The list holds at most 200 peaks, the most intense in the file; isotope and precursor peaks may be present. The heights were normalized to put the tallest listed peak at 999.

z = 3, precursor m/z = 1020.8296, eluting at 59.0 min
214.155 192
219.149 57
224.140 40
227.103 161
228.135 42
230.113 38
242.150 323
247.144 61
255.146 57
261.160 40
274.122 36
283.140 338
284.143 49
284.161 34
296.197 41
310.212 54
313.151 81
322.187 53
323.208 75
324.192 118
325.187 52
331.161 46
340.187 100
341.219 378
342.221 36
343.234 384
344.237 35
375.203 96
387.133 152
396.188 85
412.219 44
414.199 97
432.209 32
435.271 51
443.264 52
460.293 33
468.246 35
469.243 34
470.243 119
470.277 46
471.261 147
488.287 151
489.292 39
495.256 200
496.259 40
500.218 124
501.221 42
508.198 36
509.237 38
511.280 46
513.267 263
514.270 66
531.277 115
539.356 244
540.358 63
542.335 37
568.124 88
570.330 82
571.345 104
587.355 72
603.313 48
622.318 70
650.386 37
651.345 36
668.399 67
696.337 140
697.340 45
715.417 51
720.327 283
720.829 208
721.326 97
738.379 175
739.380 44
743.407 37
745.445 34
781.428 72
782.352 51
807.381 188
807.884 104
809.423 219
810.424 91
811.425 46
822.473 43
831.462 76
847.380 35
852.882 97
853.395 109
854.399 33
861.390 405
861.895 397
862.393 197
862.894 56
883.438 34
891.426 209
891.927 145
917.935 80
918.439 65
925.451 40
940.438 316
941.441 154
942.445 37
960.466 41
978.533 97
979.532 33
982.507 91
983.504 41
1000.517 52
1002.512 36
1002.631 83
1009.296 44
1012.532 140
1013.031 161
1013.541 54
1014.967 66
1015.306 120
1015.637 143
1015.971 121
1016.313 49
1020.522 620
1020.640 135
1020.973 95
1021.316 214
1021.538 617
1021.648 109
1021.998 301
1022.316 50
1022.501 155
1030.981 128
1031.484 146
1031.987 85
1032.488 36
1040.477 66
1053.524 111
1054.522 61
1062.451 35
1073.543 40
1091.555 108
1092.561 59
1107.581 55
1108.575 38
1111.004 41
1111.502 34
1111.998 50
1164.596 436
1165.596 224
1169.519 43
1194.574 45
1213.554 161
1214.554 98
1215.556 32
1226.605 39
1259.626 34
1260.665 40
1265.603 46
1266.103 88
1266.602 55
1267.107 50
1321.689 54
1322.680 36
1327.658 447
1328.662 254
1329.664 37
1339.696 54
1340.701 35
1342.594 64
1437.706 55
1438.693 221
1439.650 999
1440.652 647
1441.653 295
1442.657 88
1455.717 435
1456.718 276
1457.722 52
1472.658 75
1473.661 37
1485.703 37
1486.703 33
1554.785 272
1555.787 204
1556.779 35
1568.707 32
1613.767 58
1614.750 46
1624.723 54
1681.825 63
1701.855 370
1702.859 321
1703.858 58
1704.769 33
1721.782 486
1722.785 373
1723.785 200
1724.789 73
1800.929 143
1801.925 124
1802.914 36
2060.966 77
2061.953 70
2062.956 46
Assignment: TGATTVPVLC(cam)PELPGQPEC(cam)ISDSSEIFR (confident)
Precursor mass error: +2.9 ppm; Backbone bonds with an ion: 18 of 27; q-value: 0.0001; Organism: Synechocystis sp.; Precursor neutral mass: 3059.467 Da
Fragment annotation:
y12: 1439.65
y12 M+1: 1440.65
y15: 1721.78
y15++: 861.39
y15++ M+1: 861.90
y15 M+1: 1722.79
b17-NH3: 1701.86
int. PGQ: 283.14
b17-NH3 M+1: 1702.86
y8: 940.44
y12 M+2: 1441.65
y12++: 720.33
b6-H2O: 513.27
y12++ M+1: 720.83
y15 M+2: 1723.79
y15++ M+2: 862.39
y6: 738.38
y10: 1213.55
y8 M+1: 941.44
int. C(cam)PE: 387.13
y18++ M+1: 1031.48
int. PVLC(cam)PE: 696.34
y18++: 1030.98
int. LC(cam)PE: 500.22
int. PVLC(cam): 470.24
b6: 531.28
y9: 1053.52
int. PEL: 340.19
y10 M+1: 1214.55
b5-H2O: 414.20
y12++ M+2: 721.33
y15-NH3++: 852.88
b10-H2O: 982.51
y12 M+3: 1442.66
y22++ M+1: 1266.10
y18++ M+2: 1031.99
b4-H2O: 313.15
y16++: 917.94
y18: 2060.97
y15 M+3: 1724.79
int. PELPGQ: 622.32
y18 M+1: 2061.95
b6-H2O M+1: 514.27
y16++ M+1: 918.44
y11: 1342.59
y9 M+1: 1054.52
b17-NH3 M+2: 1703.86
y15++ M+3: 862.89
y22++ M+2: 1266.60
y14: 1624.72
b13-H2O: 1321.69
b13: 1339.70
int. PVL: 310.21
y2: 322.19
b10: 1000.52
y3: 435.27
y19++ M+2: 1112.00
y22++ M+3: 1267.11
int. PGQ M+1: 284.14
y22++: 1265.60
y18 M+2: 2062.96
b4: 331.16
int. PVLC(cam)PE M+1: 697.34
y6 M+1: 739.38
b9-H2O: 822.47
int. LC(cam)PE M+1: 501.22
int. VPV: 296.20
b10-H2O M+1: 983.50
y19++: 1111.00
b12: 1226.61
b3: 230.11
int. PGQPE: 509.24
y8 M+2: 942.45
y5: 651.35
y18++ M+3: 1032.49
b13 M+1: 1340.70
y19++ M+1: 1111.50
y15-NH3: 1704.77
b5: 432.21
y10 M+2: 1215.56
Looks chimeric with: QLVFVQYGEFYEPVPVK, 2+, precursor 1021.54. Ions: b2 242.15, b3 341.22, y3 343.23, b4 488.29, y5 539.36, b5 587.36, y6 668.40, b6 715.42, y7 831.46, y8 978.53, y10 1164.60, y11 1327.66, y12 1455.72, y13 1554.79, y15 1800.93

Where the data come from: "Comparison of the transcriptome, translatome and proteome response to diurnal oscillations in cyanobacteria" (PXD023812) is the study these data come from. The origin of the sample is Synechocystis sp. PCC 6803 substr. GT-I. The study asks why oscillating transcription under day-night cycles does not translate into oscillating protein levels in cyanobacteria. Synechocystis sp. PCC 6803 was grown in a turbidostat photobioreactor under an artificial sinusoidal day-night light regime and sampled at five diurnal time points in duplicate. The runs are the shotgun proteomics layer of a transcriptome, translatome and proteome comparison. Sample conditions: strain: PCC 6803 substrain GT-I; material: cells; medium: BG-11; setting: turbidostat photobioreactor, artificial day-night light regime, 7% CO2. The sample was digested using trypsin. Spectra were acquired by HCD fragmentation; the instrument was Q Exactive HF.